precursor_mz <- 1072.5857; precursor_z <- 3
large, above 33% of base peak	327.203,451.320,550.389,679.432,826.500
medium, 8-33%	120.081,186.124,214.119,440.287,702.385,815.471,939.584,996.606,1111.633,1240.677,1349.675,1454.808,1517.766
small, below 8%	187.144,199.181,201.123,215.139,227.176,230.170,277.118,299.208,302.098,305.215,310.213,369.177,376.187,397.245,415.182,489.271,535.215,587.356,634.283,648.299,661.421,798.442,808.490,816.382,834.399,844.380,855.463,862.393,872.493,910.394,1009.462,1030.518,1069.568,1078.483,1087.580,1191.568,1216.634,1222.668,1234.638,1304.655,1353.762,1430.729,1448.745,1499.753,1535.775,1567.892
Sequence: NVLIFDLGGGTFDVSILTIEDGIFEVK[TMTpro], 0.99
Chemical formula: C143[13C]7H236N30[15N]2O45
Theoretical neutral mass: 3214.7338 Da
Precursor error: +0.5 ppm
Bond coverage: 23 of 26
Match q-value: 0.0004
Stretches of unproven order: N1-V2, G9-T11
Explained peaks: [(120.081, "F immonium"), (186.124, "a2"), (187.144, "internal LT-CO"), (199.181, "internal LI-CO"), (201.123, "internal SI"), (214.119, "b2"), (215.139, "internal LT"), (227.176, "internal LI"), (277.118, "internal FE"), (299.208, "a3"), (302.098, "internal EDG"), (305.215, "whole tag"), (327.203, "b3"), (376.187, "internal IFD"), (415.182, "internal IEDG"), (440.287, "b4"), (451.320, "y1"), (489.271, "internal LIFD"), (550.389, "y2"), (587.356, "b5"), (661.421, "y3-H2O"), (679.432, "y3"), (702.385, "b6"), (798.442, "b7-NH3"), (808.490, "y4-H2O"), (815.471, "b7"), (826.500, "y4"), (855.463, "b8-NH3"), (872.493, "b8"), (939.584, "y5"), (996.606, "y6"), (1069.568, "b11-H2O"), (1087.580, "b11"), (1111.633, "y7"), (1216.634, "b12-H2O"), (1222.668, "y8-H2O"), (1234.638, "b12"), (1240.677, "y8"), (1349.675, "b13"), (1353.762, "y9"), (1430.729, "b14-H2O"), (1448.745, "b14"), (1454.808, "y10"), (1517.766, "b15-H2O"), (1535.775, "b15"), (1567.892, "y11")]

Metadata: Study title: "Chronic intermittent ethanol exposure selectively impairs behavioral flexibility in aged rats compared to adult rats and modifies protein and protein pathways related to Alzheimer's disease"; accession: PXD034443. Species of origin: Rattus norvegicus. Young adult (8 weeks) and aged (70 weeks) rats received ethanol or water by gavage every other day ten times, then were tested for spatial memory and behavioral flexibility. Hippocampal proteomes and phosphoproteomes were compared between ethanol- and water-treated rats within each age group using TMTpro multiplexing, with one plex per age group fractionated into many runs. The sample: material: hippocampus; time: young adult (8 weeks old at start); tmt mix: ethanol gavage and water gavage rats; fraction: 4. enzyme=trypsin. Mass spectrometer used: Q Exactive HF.